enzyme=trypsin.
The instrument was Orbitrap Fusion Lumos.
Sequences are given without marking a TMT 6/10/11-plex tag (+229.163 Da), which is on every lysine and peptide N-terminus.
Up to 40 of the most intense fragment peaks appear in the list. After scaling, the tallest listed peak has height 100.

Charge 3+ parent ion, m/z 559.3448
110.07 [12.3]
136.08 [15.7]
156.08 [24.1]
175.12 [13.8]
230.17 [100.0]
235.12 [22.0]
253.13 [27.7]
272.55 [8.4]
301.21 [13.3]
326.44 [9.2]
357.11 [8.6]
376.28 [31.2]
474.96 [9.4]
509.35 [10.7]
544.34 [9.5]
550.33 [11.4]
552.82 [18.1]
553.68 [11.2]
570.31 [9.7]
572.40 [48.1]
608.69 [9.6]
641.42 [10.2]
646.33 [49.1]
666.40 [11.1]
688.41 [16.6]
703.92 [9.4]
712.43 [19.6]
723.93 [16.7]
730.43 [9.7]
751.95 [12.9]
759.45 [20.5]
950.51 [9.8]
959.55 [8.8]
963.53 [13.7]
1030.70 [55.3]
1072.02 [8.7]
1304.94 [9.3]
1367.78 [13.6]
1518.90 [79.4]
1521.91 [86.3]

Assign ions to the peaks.
376.28 (y1), 572.40 (y3), 1030.70 (y5), 688.41 (y8 2+), 301.21 (b1), 646.33 (b4), 552.82 (b6 2+), 553.68 (p-NH3 3+), 230.17 (whole tag)

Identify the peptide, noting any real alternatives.
ATEDTKPVK, 90%

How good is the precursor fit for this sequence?
The calculated value is m/z 559.3448, and the resulting error is +0.1 ppm.

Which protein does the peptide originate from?
STAGA complex 65 subunit gamma (LOC119878758, A0A8P0P3H1), residues 313 to 321; it is shared, with other genes numbering 3.

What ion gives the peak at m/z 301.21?
m/z 301.21 represents b1, namely the first residue (A), charge 1+.

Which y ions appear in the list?
y1, y3, y5 and y8.